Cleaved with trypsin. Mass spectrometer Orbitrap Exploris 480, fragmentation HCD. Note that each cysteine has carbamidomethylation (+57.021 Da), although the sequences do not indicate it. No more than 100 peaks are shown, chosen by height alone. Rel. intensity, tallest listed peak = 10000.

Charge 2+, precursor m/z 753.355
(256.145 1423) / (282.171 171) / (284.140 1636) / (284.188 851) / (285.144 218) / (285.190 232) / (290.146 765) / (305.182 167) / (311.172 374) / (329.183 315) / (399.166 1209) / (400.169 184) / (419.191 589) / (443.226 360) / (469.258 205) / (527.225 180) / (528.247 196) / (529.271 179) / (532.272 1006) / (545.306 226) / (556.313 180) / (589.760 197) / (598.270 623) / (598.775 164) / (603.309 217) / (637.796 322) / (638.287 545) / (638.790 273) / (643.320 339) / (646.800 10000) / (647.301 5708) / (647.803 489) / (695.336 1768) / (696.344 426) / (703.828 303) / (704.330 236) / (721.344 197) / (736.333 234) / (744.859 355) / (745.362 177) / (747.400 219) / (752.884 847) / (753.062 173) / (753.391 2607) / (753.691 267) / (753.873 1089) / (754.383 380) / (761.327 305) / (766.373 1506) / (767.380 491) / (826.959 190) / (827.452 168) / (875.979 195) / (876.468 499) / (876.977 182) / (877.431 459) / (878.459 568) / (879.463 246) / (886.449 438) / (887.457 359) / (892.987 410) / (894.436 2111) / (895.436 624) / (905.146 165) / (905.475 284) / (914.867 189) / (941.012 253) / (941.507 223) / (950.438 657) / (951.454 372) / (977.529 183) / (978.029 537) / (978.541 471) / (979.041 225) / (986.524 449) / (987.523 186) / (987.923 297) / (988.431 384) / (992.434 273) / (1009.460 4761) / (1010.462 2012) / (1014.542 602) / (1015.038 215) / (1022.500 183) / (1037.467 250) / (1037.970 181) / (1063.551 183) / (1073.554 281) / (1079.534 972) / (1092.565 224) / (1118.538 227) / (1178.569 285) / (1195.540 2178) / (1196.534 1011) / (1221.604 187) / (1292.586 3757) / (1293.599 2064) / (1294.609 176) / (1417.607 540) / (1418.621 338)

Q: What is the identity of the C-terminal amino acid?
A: Arginine, written R.

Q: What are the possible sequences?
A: VNPWDQAYLEDR, probability 99%

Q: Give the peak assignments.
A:
256.15	internal PW-CO
284.14	internal PW
285.14	internal PW 13C
290.15	y2
311.17	b3
399.17	internal PWD
400.17	internal PWD 13C
419.19	y3
527.23	internal PWDQ
532.27	y4
589.76	y9-NH3++
598.27	y9++
598.78	y9++ 13C
637.80	y10-H2O++
638.29	y10-NH3++
638.79	y10-NH3++ 13C
646.80	y10++
647.30	y10++ 13C
647.80	y10++ 13C2
695.34	y5
696.34	y5 13C
703.83	y11++
704.33	y11++ 13C
761.33	internal PWDQAY
766.37	y6
767.38	y6 13C
894.44	y7
895.44	y7 13C
992.43	y8-NH3
1009.46	y8
1010.46	y8 13C
1195.54	y9
1196.53	y9 13C
1292.59	y10
1293.60	y10 13C
1294.61	y10 13C2

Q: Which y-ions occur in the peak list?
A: y2, y3, y4, y5, y6, y7, y8, y9, y10 and y11.

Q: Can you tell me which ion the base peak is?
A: m/z 646.800 is assigned as y10++, that is, the last 10 residues (PWDQAYLEDR), charge 2+.

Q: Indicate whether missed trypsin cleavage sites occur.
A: Missed cleavages: none.

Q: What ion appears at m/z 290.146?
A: The m/z 290.146 peak is y2, meaning the last 2 residues (DR), charge 1+.